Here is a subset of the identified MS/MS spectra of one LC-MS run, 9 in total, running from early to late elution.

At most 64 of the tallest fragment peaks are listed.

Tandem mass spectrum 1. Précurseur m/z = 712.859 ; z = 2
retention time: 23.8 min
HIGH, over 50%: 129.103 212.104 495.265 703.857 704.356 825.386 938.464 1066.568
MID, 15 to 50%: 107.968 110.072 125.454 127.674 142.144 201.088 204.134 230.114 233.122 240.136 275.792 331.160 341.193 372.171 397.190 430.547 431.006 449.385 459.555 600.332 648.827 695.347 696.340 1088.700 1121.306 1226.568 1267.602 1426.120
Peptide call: GTAEKLENSPGHGK (prob. 0.98)
Assignments:
204.134 → y2
341.193 → y3
495.265 → y5
696.340 → y7
825.386 → y8
938.464 → y9
1066.568 → y10
230.114 → b3
600.332 → b6
129.103 → y1-H2O
212.104 → b3-H2O
703.857 → p-H2O 2+
704.356 → p-NH3 2+
201.088 → int AE
110.072 → imm H

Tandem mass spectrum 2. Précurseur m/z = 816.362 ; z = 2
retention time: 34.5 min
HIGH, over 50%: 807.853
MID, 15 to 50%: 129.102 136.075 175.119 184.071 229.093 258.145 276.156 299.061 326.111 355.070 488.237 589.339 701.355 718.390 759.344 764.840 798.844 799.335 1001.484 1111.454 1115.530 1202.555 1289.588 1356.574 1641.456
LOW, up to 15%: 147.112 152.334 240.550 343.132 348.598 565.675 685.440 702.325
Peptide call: NNNSSNWGGGRPDEK (prob. 0.99)
Assignments:
147.112 → y1
276.156 → y2
488.237 → y4
701.355 → y6
1001.484 → y9
1115.530 → y10
1202.555 → y11
1289.588 → y12
702.325 → y13 2+
759.344 → y14 2+
229.093 → b2
343.132 → b3
1356.574 → b13
129.102 → y1-H2O
258.145 → y2-H2O
326.111 → b3-NH3
807.853 → p-NH3 2+

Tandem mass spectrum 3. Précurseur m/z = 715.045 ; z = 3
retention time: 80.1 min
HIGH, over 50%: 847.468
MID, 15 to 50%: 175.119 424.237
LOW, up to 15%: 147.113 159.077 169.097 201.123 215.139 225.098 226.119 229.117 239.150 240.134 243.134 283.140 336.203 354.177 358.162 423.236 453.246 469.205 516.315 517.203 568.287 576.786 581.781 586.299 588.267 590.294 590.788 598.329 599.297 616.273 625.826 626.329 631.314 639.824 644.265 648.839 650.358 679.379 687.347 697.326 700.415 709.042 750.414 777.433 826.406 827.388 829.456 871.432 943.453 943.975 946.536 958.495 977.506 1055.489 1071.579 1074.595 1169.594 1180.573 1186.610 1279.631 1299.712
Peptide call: QKNDEKTPQGAVPAYLLDR (prob. 0.99)
Assignments:
175.119 → y1
516.315 → y4
679.379 → y5
750.414 → y6
847.468 → y7
424.237 → y7 2+
946.536 → y8
1074.595 → y10
1299.712 → y12
650.358 → y12 2+
829.456 → y15 2+
599.297 → b11 2+
239.150 → b2-H2O
240.134 → b2-NH3
354.177 → b3-NH3
469.205 → b4-NH3
826.406 → b7-H2O
827.388 → b7-NH3
590.294 → b11-H2O 2+
590.788 → b11-NH3 2+
1279.631 → b12-NH3
639.824 → b12-H2O 2+
709.042 → p-H2O 3+
169.097 → int PA
201.123 → int LD-CO
226.119 → int PQ
229.117 → int LD
283.140 → int PQG
453.246 → int PQGAV

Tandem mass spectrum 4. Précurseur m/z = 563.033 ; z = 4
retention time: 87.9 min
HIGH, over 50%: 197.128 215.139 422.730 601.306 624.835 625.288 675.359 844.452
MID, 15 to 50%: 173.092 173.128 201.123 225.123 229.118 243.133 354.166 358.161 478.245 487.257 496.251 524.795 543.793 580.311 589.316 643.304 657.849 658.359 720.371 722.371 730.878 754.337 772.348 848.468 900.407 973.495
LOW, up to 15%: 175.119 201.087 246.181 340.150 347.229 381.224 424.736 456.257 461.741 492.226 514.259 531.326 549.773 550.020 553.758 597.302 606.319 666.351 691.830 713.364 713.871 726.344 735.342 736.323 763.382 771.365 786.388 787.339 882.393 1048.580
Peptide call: ELRDEEQTAESIKNQMTVK (prob. 0.99)
Assignments:
246.181 → y2
347.229 → y3
720.371 → y6
848.468 → y7
424.736 → y7 2+
1048.580 → y9
524.795 → y9 2+
589.316 → y10 2+
624.835 → y11 2+
675.359 → y12 2+
243.133 → b2
514.259 → b4
643.304 → b5
772.348 → b6
900.407 → b7
580.311 → y10-H2O 2+
666.351 → y12-H2O 2+
730.878 → y13-NH3 2+
225.123 → b2-H2O
381.224 → b3-H2O
496.251 → b4-H2O
625.288 → b5-H2O
754.337 → b6-H2O
882.393 → b7-H2O
492.226 → b8-H2O 2+
215.139 → a2
173.092 → int TA
173.128 → int SI-CO
201.087 → int AE
201.123 → int SI

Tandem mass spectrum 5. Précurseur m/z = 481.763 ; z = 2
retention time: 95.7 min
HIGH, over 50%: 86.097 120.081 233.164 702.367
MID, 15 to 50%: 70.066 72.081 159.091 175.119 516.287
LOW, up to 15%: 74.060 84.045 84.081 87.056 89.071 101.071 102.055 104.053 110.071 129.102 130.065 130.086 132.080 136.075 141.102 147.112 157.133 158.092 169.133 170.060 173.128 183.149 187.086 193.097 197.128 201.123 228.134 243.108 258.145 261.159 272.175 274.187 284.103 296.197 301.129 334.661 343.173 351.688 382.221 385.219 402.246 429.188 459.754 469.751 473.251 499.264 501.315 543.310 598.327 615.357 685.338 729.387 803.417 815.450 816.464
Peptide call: FLWNQVR (prob. 0.99)
Assignments:
175.119 → y1
274.187 → y2
402.246 → y3
516.287 → y4
702.367 → y5
351.688 → y5 2+
815.450 → y6
261.159 → b2
158.092 → y1-NH3
385.219 → y3-NH3
499.264 → y4-NH3
685.338 → y5-NH3
343.173 → y5-NH3 2+
233.164 → a2
473.251 → p-NH3 2+
228.134 → int QV
243.108 → int NQ
301.129 → int WN
429.188 → int WNQ
72.081 → imm V
84.045 → imm Q-NH3
86.097 → imm L/I
87.056 → imm N
101.071 → imm Q
120.081 → imm F
159.091 → imm W

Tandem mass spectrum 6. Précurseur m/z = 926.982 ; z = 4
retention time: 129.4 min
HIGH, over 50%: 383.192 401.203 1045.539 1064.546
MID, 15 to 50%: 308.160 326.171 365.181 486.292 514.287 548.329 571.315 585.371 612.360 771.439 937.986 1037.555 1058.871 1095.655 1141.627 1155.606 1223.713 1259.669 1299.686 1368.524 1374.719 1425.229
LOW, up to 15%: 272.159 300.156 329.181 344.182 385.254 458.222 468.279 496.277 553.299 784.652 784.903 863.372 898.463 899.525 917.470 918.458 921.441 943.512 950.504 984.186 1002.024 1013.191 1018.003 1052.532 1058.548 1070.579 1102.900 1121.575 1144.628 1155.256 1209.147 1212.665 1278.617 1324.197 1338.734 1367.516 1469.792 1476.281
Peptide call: EITGIGPSTTTETETIAKYEIMDGAPVKGESIPIR (prob. 0.99)
Assignments:
385.254 → y3
585.371 → y5
771.439 → y7
899.525 → y8
1095.655 → y10
548.329 → y10 2+
1223.713 → y12
612.360 → y12 2+
1338.734 → y13
1469.792 → y14
937.986 → y17 2+
1002.024 → y18 2+
1037.555 → y19 2+
1144.628 → y21 2+
1209.147 → y22 2+
1259.669 → y23 2+
1324.197 → y24 2+
1374.719 → y25 2+
1425.229 → y26 2+
950.504 → y26 3+
984.186 → y27 3+
1013.191 → y28 3+
1045.539 → y29 3+
1064.546 → y30 3+
344.182 → b3
401.203 → b4
514.287 → b5
571.315 → b6
1058.548 → b11
326.171 → b3-H2O
383.192 → b4-H2O
496.277 → b5-H2O
553.299 → b6-H2O
486.292 → a5
272.159 → int ITG
329.181 → int TGIG

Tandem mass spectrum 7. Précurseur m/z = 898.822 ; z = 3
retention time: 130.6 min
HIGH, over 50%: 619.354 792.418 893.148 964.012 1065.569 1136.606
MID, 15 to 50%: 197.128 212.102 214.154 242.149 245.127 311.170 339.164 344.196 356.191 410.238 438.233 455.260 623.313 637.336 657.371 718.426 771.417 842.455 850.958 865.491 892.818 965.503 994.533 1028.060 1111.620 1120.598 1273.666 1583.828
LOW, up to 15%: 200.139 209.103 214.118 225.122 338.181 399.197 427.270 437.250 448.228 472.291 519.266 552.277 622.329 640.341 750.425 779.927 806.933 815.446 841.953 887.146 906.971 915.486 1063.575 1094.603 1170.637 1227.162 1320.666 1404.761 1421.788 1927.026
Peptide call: QLNVNAKPFVPNVHAAEFVPSFLR (prob. 0.99)
Assignments:
619.354 → y5
718.426 → y6
994.533 → y8
1065.569 → y9
1136.606 → y10
1273.666 → y11
637.336 → y11 2+
1583.828 → y14
792.418 → y14 2+
841.953 → y15 2+
1927.026 → y17
964.012 → y17 2+
1028.060 → y18 2+
1063.575 → y19 2+
1120.598 → y20 2+
1227.162 → y22 2+
242.149 → b2
356.191 → b3
455.260 → b4
640.341 → b6
865.491 → b8
1111.620 → b10
1421.788 → b13
779.927 → b14 2+
815.446 → b15 2+
850.958 → b16 2+
915.486 → b17 2+
225.122 → b2-NH3
338.181 → b3-H2O
339.164 → b3-NH3
437.250 → b4-H2O
438.233 → b4-NH3
552.277 → b5-NH3
622.329 → b6-H2O
623.313 → b6-NH3
750.425 → b7-H2O
1094.603 → b10-NH3
1404.761 → b13-NH3
771.417 → b14-NH3 2+
806.933 → b15-NH3 2+
842.455 → b16-NH3 2+
906.971 → b17-NH3 2+
214.154 → a2
892.818 → p-H2O 3+
893.148 → p-NH3 3+
197.128 → int VP
200.139 → int AK
209.103 → int HA
212.102 → int PN
214.118 → int NV
245.127 → int PF
311.170 → int VPN
344.196 → int PFV
399.197 → int NVNA
410.238 → int VPNV
448.228 → int PNVH
472.291 → int KPFV
519.266 → int PNVHA

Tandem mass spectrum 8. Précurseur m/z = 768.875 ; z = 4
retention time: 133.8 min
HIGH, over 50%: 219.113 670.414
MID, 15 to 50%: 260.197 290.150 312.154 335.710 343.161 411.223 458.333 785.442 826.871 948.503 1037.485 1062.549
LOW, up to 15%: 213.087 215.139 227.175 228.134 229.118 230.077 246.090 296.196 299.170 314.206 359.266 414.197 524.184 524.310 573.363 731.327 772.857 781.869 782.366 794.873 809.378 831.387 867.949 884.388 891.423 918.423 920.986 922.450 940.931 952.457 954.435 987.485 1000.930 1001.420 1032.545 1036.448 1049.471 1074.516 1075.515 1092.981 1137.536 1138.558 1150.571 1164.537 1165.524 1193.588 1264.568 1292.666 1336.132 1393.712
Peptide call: AFALNDLDDYEKHFTVMNYDPDVVLK (prob. 0.99)
Assignments:
260.197 → y2
359.266 → y3
458.333 → y4
573.363 → y5
670.414 → y6
335.710 → y6 2+
785.442 → y7
948.503 → y8
1062.549 → y9
1193.588 → y10
1292.666 → y11
1393.712 → y12
1164.537 → y19 2+
219.113 → b2
290.150 → b3
831.387 → b14-H2O 2+
213.087 → int DP
228.134 → int LN
229.118 → int DL
230.077 → int ND
246.090 → int MN
299.170 → int ALN
312.154 → int PDV
343.161 → int LND
411.223 → int PDVV
414.197 → int ALND
524.184 → int MNYD
524.310 → int PDVVL

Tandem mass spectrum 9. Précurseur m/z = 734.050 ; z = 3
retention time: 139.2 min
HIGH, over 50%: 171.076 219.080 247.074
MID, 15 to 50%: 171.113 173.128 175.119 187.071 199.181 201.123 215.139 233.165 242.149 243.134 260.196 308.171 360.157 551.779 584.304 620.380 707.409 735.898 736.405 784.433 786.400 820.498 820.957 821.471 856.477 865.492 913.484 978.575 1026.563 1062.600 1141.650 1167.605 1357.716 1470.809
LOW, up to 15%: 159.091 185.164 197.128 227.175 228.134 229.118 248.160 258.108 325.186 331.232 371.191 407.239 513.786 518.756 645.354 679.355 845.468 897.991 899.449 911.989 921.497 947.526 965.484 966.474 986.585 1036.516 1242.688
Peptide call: DMLEAGILDTYLGKYWAIK (prob. 0.99)
Assignments:
260.196 → y2
331.232 → y3
865.492 → y7
978.575 → y8
1141.650 → y9
1242.688 → y10
1357.716 → y11
679.355 → y11 2+
1470.809 → y12
735.898 → y12 2+
820.957 → y14 2+
856.477 → y15 2+
247.074 → b2
360.157 → b3
911.989 → y16-H2O 2+
219.080 → a2
242.149 → int AGI
258.108 → int EAG
371.191 → int LEAG
159.091 → imm W
736.405 → y12 2+ isotope
Probable second peptide in the scan: FLSHSLVELLNQISPTFKK, charge 3, m/z 734.42; its peaks: y5 620.380, y6 707.409, b7 784.433, b9 1026.563

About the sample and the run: Organisms in this study: Homo sapiens and Mus musculus. Digest: trypsin. Instrument used: Q Exactive.